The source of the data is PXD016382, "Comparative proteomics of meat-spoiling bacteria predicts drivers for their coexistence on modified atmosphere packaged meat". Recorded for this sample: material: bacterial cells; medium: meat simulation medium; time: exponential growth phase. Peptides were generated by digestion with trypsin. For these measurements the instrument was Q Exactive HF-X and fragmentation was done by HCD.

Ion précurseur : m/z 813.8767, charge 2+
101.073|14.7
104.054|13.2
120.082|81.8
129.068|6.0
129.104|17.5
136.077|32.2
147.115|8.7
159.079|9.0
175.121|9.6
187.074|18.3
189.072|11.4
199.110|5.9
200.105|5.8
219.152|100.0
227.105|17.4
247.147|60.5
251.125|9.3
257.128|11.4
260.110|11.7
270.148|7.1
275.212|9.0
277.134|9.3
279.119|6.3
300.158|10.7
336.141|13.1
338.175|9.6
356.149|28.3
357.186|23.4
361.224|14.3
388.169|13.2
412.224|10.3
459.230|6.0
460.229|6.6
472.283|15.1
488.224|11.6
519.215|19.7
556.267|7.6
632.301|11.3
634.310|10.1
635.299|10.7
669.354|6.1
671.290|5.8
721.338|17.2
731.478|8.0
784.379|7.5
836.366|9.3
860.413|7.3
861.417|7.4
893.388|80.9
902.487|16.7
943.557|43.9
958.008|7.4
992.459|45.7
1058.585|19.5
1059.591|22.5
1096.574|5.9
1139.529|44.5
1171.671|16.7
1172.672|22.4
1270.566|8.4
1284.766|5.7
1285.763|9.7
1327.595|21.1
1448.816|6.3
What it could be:
  DALGMFVGDNMDSVR (prob. 0.99)
Elemental formula: C67H107N19O24S2
Calculated mass: 1625.7178 Da
Precursor error: +12.9 ppm
Bond coverage: 10 of 14
Order taken from the database: D1-A2, N10-D12, S13-V14
Interpreted peaks:
101.073|14.7 "?"
104.054|13.2 "M immonium"
120.082|81.8 "F immonium"
129.068|6.0 "?"
129.104|17.5 "?"
136.077|32.2 "?"
147.115|8.7 "?"
159.079|9.0 "a2"
175.121|9.6 "y1"
187.074|18.3 "b2"
189.072|11.4 "?"
199.110|5.9 "?"
200.105|5.8 "?"
219.152|100.0 "?"
227.105|17.4 "?"
247.147|60.5 "?"
251.125|9.3 "?"
257.128|11.4 "?"
260.110|11.7 "?"
270.148|7.1 "?"
275.212|9.0 "?"
277.134|9.3 "?"
279.119|6.3 "?"
300.158|10.7 "b3"
336.141|13.1 "GMF internal"
338.175|9.6 "?"
356.149|28.3 "?"
357.186|23.4 "?"
361.224|14.3 "y3"
388.169|13.2 "?"
412.224|10.3 "?"
459.230|6.0 "y4-NH3"
460.229|6.6 "a5"
472.283|15.1 "?"
488.224|11.6 "b5"
519.215|19.7 "?"
556.267|7.6 "?"
632.301|11.3 "?"
634.310|10.1 "?"
635.299|10.7 "b6"
669.354|6.1 "?"
671.290|5.8 "?"
721.338|17.2 "y6"
731.478|8.0 "?"
784.379|7.5 "?"
836.366|9.3 "y7"
860.413|7.3 "?"
861.417|7.4 "?"
893.388|80.9 "y8"
902.487|16.7 "?"
943.557|43.9 "?"
958.008|7.4 "?"
992.459|45.7 "y9"
1058.585|19.5 "?"
1059.591|22.5 "?"
1096.574|5.9 "?"
1139.529|44.5 "y10"
1171.671|16.7 "?"
1172.672|22.4 "?"
1270.566|8.4 "y11"
1284.766|5.7 "?"
1285.763|9.7 "?"
1327.595|21.1 "y12"
1448.816|6.3 "?"
Further peaks fit a co-eluting peptide: VFMGAQPEEYIIDPDTELLKK, charge 3, m/z 812.76; its peaks: y1 147.115 | b2 247.147 | y2 275.212 | b6 634.310 | y6 731.478 | b8 860.413 | y8 943.557 | y9 1058.585 | y10 1171.671